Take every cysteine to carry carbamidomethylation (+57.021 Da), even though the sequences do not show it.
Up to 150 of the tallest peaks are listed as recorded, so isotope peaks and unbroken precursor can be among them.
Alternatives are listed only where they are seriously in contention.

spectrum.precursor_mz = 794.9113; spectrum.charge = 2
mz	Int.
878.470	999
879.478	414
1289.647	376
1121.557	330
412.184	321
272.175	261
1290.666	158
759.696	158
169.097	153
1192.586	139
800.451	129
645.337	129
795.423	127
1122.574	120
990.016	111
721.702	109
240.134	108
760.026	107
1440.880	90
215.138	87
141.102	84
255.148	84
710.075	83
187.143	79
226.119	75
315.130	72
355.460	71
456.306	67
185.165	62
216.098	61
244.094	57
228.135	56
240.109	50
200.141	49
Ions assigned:
ion	m/z
y7	878.47
y10	1121.56
y11	1192.59
y12	1289.65
a2	272.18
int. PA-CO	141.10
int. PA	169.10
int. IT-CO	187.14
int. IT	215.14
int. PQ	226.12
int. PAA	240.13
int. AGD	244.09
int. AAGD	315.13
int. PAAGD	412.18
y7 M+1	879.48
Putative peptide: WLPAAGDPQYITTR
P(correct): 90%
Modified residues: none
Calculated mass: 1587.8045 Da
Mass error: +2.2 ppm
Matched intensity: 66%
Cleavages seen: 4 of 13
Precursor neutral mass: 1587.808 Da

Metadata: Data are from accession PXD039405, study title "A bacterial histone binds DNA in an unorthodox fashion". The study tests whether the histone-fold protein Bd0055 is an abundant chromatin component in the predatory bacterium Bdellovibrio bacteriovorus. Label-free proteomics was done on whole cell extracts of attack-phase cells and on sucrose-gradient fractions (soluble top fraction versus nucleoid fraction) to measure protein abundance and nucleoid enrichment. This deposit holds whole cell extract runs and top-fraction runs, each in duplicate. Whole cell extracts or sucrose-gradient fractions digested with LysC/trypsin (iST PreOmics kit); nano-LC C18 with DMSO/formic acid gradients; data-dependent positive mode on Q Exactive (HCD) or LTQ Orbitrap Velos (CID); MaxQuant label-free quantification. Sample conditions: organism: Bdellovibrio bacteriovorus; material: cells; extract: whole cell extract; method: Q Exactive, HCD, 120 min gradient. For digestion, trypsin was used. Ion dissociation was performed by HCD.